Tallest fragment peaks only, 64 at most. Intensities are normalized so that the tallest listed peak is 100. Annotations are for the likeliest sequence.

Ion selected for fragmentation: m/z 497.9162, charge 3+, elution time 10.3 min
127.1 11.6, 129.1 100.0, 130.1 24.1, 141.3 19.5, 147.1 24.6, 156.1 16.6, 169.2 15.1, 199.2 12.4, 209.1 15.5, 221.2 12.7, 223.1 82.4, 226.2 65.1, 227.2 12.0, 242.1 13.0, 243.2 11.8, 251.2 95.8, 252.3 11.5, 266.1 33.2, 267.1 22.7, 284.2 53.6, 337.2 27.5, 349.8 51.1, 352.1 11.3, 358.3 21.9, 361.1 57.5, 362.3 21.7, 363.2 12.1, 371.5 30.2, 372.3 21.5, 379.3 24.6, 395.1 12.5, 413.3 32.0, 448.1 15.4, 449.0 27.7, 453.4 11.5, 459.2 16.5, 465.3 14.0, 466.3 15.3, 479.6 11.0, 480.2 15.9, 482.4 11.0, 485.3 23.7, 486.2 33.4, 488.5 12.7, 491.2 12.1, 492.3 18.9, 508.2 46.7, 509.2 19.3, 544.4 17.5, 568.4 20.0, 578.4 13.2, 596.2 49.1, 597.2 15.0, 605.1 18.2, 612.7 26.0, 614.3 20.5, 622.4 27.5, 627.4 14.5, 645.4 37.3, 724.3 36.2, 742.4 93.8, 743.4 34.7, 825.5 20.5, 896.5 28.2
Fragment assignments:
- 147.1: y1 +K
- 284.2: y2 +H
- 413.3: y3 +E
- 544.4: y4 +M
- 645.4: y5 +T
- 742.4: y6 +P
- 251.2: b2 +HL
- 379.3: b3 +Q
- 508.2: b4 +E
- 622.4: b5 +N
- 129.1: y1-H2O
- 266.1: y2-H2O
- 491.2: b4-NH3
- 223.1: a2
- 509.2: b4 13C
- 743.4: y6 13C
Ranked matches:
1. HLQENKPTMEHK (confidence 99%)
Modifications: none
Formula: C63H102N20O20S
Measured neutral mass: 1490.727 Da

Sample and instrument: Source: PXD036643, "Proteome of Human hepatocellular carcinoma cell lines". The sample derives from Homo sapiens. Conditions of this sample: run type: fraction series; strain: HCCLM3; material: cultured cells; health: hepatocellular carcinoma; medium: DMEM with 10% fetal bovine serum; extract: whole-cell lysate tryptic peptides, high-pH reversed-phase fractionated; fraction: 2. The sample was digested using trypsin. Note that the data were acquired on Q Exactive HF with HCD fragmentation. The fragment scans are low resolution (about ±0.5 m/z).